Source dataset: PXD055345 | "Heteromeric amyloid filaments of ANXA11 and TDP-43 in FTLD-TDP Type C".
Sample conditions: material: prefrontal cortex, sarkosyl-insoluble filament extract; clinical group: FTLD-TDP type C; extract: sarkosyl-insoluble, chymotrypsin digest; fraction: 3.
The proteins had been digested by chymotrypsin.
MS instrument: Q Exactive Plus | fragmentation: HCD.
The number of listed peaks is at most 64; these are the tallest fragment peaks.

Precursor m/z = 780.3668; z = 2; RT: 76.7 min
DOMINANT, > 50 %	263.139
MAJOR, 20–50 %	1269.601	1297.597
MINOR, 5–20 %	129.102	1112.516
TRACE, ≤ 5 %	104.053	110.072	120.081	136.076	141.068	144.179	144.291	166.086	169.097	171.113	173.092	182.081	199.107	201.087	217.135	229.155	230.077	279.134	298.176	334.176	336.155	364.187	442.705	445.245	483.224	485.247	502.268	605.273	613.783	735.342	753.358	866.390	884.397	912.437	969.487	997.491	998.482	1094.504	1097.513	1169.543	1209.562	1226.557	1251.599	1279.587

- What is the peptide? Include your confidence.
  EAPRGQNMLDGGAPF
Chance of being right: 0.99
Also possible: none found

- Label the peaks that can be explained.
  immonium M at 104.053, immonium F at 120.081, y1+ at 166.086, int AP at 169.097, a2+ at 173.092, b2+ at 201.087, int DGG at 230.077, y2+ at 263.139, y3+ at 334.176, b8++ at 442.705, b12-NH3++ at 605.273, b12++ at 613.783, b7+ at 753.358, b8-H2O+ at 866.390, b8+ at 884.397, b9+ at 997.491, b10-H2O+ at 1094.504, b10+ at 1112.516, b11+ at 1169.543, b12+ at 1226.557, a13+ at 1269.601, b13-H2O+ at 1279.587, b13+ at 1297.597

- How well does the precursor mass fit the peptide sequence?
  The calculated m/z equals 780.3672; accordingly, the error equals -0.5 ppm.

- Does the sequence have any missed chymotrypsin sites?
  1, after L9.

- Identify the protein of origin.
  Alpha-methylacyl-CoA racemase (AMACR, Q9UHK6), residues 205 to 219.